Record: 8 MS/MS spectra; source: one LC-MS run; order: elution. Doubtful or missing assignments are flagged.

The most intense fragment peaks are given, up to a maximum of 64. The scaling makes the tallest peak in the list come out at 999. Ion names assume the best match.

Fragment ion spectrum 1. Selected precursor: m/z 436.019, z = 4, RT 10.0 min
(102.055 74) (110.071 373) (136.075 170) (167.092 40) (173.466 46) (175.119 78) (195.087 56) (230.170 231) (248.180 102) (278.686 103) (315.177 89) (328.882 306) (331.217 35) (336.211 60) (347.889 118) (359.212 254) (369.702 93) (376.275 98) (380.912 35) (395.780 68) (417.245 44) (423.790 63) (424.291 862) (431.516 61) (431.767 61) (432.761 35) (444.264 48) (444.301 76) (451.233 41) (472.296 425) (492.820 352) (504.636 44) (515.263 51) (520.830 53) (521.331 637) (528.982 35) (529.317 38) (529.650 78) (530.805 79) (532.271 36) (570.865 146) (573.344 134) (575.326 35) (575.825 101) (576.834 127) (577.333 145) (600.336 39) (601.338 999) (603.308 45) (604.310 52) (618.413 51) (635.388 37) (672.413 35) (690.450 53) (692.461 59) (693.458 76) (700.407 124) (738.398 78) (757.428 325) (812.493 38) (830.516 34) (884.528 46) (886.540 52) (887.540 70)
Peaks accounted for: 376.28 = y1, 395.78 = y3^2, 492.82 = y4^2, 328.88 = y4^3, 521.33 = y5^2, 347.89 = y5^3, 570.87 = y6^2, 380.91 = y6^3, 635.39 = y7^2, 359.21 = b1, 472.30 = b2, 601.34 = b3, 700.41 = b4, 757.43 = b5, 331.22 = a1, 444.30 = a2, 573.34 = a3, 672.41 = a4, 431.52 = p-H2O^4, 431.77 = p-NH3^4, 102.06 = immonium E, 110.07 = immonium H, 230.17 = whole tag
Proposed peptides: {"[+229.1629]-EIEVGH[+57.0215]GK[+229.1629]K[+229.1629]": "70%"}
Precursor neutral mass: 1740.047 Da

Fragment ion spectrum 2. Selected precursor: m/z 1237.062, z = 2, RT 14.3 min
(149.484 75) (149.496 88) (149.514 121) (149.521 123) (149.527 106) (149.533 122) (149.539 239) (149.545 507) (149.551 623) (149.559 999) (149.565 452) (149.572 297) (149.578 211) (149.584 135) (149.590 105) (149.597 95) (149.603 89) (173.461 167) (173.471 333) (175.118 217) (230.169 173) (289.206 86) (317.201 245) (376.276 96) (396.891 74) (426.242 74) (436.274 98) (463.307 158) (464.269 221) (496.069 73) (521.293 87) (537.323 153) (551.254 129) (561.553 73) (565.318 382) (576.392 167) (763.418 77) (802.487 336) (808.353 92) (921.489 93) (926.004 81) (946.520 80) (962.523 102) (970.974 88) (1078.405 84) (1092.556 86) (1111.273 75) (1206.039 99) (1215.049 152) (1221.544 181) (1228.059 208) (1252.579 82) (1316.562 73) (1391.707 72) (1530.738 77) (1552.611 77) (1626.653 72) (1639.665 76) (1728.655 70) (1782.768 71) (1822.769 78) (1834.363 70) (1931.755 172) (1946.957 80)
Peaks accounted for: 175.12 = y1, 551.25 = y4, 808.35 = y6, 1221.54 = y10, 1639.67 = y14, 317.20 = b1, 464.27 = b2, 565.32 = b3, 763.42 = b5, 921.49 = b7, 1092.56 = b9, 1252.58 = b10, 289.21 = a1, 436.27 = a2, 537.32 = a3, 1228.06 = p-H2O^2, 230.17 = whole tag
Proposed peptides: {"[+229.1629]-SFTPTASGNC[+57.0215]PSQTQEASW[+31.9898]R": "85%"}
Mods: a TMT 6/10/11-plex tag on the N-terminus, carbamidomethylation on C10 and dioxidation on W19 | Calculated mass: 2472.1179 Da | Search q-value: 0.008 | Protein's organism: Chaetomium thermophilum | Precursor neutral mass: 2472.109 Da | Order not shown by the fragments: P4-T5, G8-N9, P11-T14, Q15-E16, A17-W19

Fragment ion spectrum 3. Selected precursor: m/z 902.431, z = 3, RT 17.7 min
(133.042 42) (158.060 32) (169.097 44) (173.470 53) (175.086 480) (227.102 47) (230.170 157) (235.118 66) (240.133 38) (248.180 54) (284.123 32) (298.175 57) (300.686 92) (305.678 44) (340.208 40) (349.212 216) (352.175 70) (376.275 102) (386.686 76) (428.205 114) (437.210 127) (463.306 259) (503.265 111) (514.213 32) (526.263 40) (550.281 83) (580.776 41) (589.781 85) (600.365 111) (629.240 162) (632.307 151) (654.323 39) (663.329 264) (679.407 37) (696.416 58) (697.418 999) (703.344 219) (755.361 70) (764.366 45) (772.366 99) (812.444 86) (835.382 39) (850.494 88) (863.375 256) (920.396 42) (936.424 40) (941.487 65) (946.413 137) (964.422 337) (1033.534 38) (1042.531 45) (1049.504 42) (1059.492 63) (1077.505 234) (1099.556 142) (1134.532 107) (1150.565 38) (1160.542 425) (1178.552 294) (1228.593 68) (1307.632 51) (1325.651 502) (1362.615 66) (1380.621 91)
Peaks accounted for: 376.28 = y1, 463.31 = y2, 600.37 = y3, 300.69 = y3^2, 697.42 = y4, 349.21 = y4^2, 812.44 = y5, 941.49 = y6, 1042.53 = y7, 1099.56 = y8, 550.28 = y8^2, 1228.59 = y9, 1325.65 = y10, 663.33 = y10^2, 764.37 = y11^2, 503.27 = b3, 632.31 = b4, 703.34 = b5, 863.38 = b6, 964.42 = b7, 1077.51 = b8, 1178.55 = b9, 1380.62 = b10, 679.41 = y4-H2O, 340.21 = y4-H2O^2, 1307.63 = y10-H2O, 654.32 = y10-H2O^2, 755.36 = y11-H2O^2, 946.41 = b7-H2O, 1059.49 = b8-H2O, 1160.54 = b9-H2O, 1362.62 = b10-H2O, 835.38 = a6, 936.42 = a7, 1049.50 = a8, 1150.57 = a9, 227.10 = internal-PE, 235.12 = internal-PH, 284.12 = internal-PEG, 514.21 = internal-PEGTE, 629.24 = internal-PEGTED, 133.04 = immonium C(cam), 230.17 = whole tag
Proposed peptides: {"[+229.1629]-SADEAC[+57.0215]TLTW[+15.9949]PEGTEDPHSK[+229.1629]": "90%"}
Mods: a TMT 6/10/11-plex tag on the N-terminus, carbamidomethylation on C6, oxidation on W10 and a TMT 6/10/11-plex tag on K20 | Calculated mass: 2704.2692 Da | Protein's organism: Chaetomium thermophilum | Precursor neutral mass: 2704.271 Da | Order not shown by the fragments: S1-D3

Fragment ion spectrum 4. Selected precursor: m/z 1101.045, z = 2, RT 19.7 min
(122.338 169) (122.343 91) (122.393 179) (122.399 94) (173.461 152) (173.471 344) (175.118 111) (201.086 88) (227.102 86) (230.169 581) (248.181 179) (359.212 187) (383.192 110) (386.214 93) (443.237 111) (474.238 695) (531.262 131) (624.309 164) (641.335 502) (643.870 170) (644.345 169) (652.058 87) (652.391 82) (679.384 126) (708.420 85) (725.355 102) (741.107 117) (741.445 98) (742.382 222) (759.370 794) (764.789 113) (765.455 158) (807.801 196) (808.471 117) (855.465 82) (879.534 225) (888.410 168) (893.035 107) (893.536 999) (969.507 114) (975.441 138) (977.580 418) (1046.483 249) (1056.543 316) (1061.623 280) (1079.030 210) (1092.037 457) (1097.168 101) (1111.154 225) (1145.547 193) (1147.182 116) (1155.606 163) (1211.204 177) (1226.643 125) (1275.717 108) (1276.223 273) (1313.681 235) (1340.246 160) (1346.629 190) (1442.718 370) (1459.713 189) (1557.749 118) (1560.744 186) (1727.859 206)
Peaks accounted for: 175.12 = y1, 386.21 = y4, 443.24 = y5, 641.34 = y7, 742.38 = y8, 855.47 = y9, 969.51 = y10, 1056.54 = y11, 1155.61 = y12, 1226.64 = y13, 1313.68 = y14, 1442.72 = y15, 1557.75 = y16, 1727.86 = y18, 359.21 = b1, 474.24 = b2, 531.26 = b3, 644.35 = b4, 759.37 = b5, 888.41 = b6, 975.44 = b7, 1046.48 = b8, 1145.55 = b9, 1346.63 = b11, 1459.71 = b12, 1560.74 = b13, 624.31 = y7-NH3, 725.36 = y8-NH3, 1092.04 = p-H2O^2, 230.17 = whole tag
Proposed peptides: {"[+229.1629]-EN[+0.9840]GLDESAVSNITPTGPGGR": "99%"}
Mods: a TMT 6/10/11-plex tag on the N-terminus and deamidation on N2 | Calculated mass: 2200.0811 Da | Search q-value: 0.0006 | Protein's organism: Chaetomium thermophilum | Precursor neutral mass: 2200.075 Da | Order not shown by the fragments: P14-T15, P17-G19

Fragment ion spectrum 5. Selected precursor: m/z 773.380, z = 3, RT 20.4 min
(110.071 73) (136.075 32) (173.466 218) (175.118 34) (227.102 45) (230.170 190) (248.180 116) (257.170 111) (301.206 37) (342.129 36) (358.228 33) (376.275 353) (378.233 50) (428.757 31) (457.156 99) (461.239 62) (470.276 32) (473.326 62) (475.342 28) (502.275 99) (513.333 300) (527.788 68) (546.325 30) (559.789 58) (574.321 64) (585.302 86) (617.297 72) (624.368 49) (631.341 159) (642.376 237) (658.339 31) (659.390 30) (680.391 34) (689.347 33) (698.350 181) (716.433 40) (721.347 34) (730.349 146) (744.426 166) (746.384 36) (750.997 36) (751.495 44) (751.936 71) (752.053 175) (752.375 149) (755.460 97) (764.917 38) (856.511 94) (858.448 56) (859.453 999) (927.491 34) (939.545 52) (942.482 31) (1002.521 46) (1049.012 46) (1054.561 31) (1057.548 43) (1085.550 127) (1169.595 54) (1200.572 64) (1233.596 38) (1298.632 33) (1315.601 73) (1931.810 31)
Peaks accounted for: 376.28 = y1, 513.33 = y2, 257.17 = y2^2, 642.38 = y3, 755.46 = y4, 378.23 = y4^2, 856.51 = y5, 428.76 = y5^2, 502.28 = y6^2, 559.79 = y7^2, 1233.60 = y8, 617.30 = y8^2, 730.35 = y10^2, 301.21 = b1, 461.24 = b2, 574.32 = b3, 631.34 = b4, 744.43 = b5, 859.45 = b6, 1085.55 = b8, 1200.57 = b9, 1315.60 = b10, 624.37 = y3-H2O, 939.55 = y6-CH4SO, 470.28 = y6-CH4SO^2, 527.79 = y7-CH4SO^2, 1169.60 = y8-CH4SO, 585.30 = y8-CH4SO^2, 1298.63 = y9-CH4SO, 698.35 = y10-CH4SO^2, 721.35 = y10-H2O^2, 546.33 = a3, 716.43 = a5, 1057.55 = a8, 752.05 = p-CH4SO^3, 227.10 = internal-PE, 342.13 = internal-DPE, 457.16 = internal-DPEN[+0.9840], 110.07 = immonium H, 230.17 = whole tag
Proposed peptides: {"[+229.1629]-AC[+57.0215]LGLDPEN[+0.9840]DM[+15.9949]TLEHK[+229.1629]": "99%"}
Mods: a TMT 6/10/11-plex tag on the N-terminus, carbamidomethylation on C2, deamidation on N9, oxidation on M11 and a TMT 6/10/11-plex tag on K16 | Calculated mass: 2317.1336 Da | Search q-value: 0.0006 | Protein's organism: Chaetomium thermophilum | Precursor neutral mass: 2317.118 Da | Order not shown by the fragments: P7-E8

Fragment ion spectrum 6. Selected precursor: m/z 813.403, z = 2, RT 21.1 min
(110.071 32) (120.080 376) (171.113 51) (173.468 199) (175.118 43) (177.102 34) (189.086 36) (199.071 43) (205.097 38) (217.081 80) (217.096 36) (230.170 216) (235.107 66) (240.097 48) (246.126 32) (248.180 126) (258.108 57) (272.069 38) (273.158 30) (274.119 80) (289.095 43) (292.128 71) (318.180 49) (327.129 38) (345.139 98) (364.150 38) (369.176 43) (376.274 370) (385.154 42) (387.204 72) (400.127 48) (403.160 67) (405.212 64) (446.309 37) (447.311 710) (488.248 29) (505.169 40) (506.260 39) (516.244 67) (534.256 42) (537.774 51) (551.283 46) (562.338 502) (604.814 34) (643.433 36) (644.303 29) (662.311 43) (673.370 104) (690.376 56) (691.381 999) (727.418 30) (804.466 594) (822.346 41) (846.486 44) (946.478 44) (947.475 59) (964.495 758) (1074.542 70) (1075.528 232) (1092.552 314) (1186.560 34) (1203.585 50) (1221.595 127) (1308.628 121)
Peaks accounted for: 376.27 = y1, 447.31 = y2, 562.34 = y3, 691.38 = y4, 804.47 = y5, 964.50 = y6, 1092.55 = y7, 1221.60 = y8, 1308.63 = y9, 171.11 = b2, 318.18 = b3, 405.21 = b4, 534.26 = b5, 662.31 = b6, 822.35 = b7, 673.37 = y4-H2O, 946.48 = y6-H2O, 947.48 = y6-NH3, 1074.54 = y7-H2O, 1075.53 = y7-NH3, 537.77 = y7-H2O^2, 1203.59 = y8-H2O, 387.20 = b4-H2O, 516.24 = b5-H2O, 644.30 = b6-H2O, 506.26 = a5, 177.10 = internal-GF-CO, 189.09 = internal-SE-CO, 199.07 = internal-SE-H2O, 205.10 = internal-GF, 217.08 = internal-SE, 217.10 = internal-FS-H2O, 235.11 = internal-FS, 240.10 = internal-EQ-H2O, 258.11 = internal-EQ, 274.12 = internal-GFS-H2O, 289.10 = internal-QC[+57.0215], 292.13 = internal-GFS, 327.13 = internal-SEQ-H2O, 345.14 = internal-SEQ, 364.15 = internal-FSE, 505.17 = internal-SEQC[+57.0215], 120.08 = immonium F, 230.17 = whole tag
Proposed peptides: {"LGFSEQC[+57.0215]IEDAK[+229.1629]": "99%"}
Mods: carbamidomethylation on C7 and a TMT 6/10/11-plex tag on K12 | Calculated mass: 1624.7970 Da | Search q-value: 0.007 | Protein's organism: Chaetomium thermophilum | Precursor neutral mass: 1624.791 Da | Order not shown by the fragments: L1-G2

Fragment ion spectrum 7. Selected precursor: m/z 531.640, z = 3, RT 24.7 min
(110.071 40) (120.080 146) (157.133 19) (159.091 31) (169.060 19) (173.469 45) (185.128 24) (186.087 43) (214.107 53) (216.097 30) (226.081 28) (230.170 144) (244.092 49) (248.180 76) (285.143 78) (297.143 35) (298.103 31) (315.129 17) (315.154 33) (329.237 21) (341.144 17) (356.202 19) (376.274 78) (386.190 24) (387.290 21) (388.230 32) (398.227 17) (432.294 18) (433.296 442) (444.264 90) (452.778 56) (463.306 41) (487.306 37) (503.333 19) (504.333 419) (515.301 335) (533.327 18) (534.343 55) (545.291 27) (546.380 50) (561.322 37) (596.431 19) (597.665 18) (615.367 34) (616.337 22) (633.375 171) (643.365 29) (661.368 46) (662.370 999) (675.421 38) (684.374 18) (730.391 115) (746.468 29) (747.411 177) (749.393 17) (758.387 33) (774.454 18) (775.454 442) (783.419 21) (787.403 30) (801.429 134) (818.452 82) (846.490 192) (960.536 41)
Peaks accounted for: none made
Proposed peptides: unassigned
Precursor neutral mass: 1591.898 Da

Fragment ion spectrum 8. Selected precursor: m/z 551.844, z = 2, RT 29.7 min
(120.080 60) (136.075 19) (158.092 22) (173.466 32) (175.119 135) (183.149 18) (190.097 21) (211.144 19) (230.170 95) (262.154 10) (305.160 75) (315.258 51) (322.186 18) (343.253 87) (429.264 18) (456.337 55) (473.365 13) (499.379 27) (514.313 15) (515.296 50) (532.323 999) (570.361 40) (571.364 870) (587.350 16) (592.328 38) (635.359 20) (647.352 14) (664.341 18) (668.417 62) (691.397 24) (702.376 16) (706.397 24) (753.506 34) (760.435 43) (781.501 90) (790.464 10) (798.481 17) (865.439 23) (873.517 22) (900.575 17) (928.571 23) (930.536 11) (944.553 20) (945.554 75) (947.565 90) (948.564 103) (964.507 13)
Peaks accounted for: 175.12 = y1, 322.19 = y2, 532.32 = y4, 647.35 = y5, 760.44 = y6, 343.25 = b1, 456.34 = b2, 571.36 = b3, 668.42 = b4, 781.50 = b5, 928.57 = b6, 158.09 = y1-NH3, 305.16 = y2-NH3, 514.31 = y4-H2O, 515.30 = y4-NH3, 315.26 = a1, 753.51 = a5, 900.58 = a6, 183.15 = internal-PI-CO, 211.14 = internal-PI, 120.08 = immonium F, 230.17 = whole tag
Proposed peptides: {"[+229.1629]-ILDPIFR": "99%"}
Mods: a TMT 6/10/11-plex tag on the N-terminus | Calculated mass: 1101.6749 Da | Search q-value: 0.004 | Protein's organism: Chaetomium thermophilum | Precursor neutral mass: 1101.673 Da | Order not shown by the fragments: none

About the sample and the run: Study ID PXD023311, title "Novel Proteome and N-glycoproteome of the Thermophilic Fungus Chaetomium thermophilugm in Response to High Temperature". Organism: Thermochaetoides thermophila. Recorded for this sample: strain: CGMCC 3.17990; material: mycelium; medium: CCM medium; time: 3 days growth; temperature: 30, 50 and 55 °C mixed in one TMT set; fraction: 2. Peptides were generated by digestion with trypsin. How were the spectra acquired? On Q Exactive Plus, using HCD.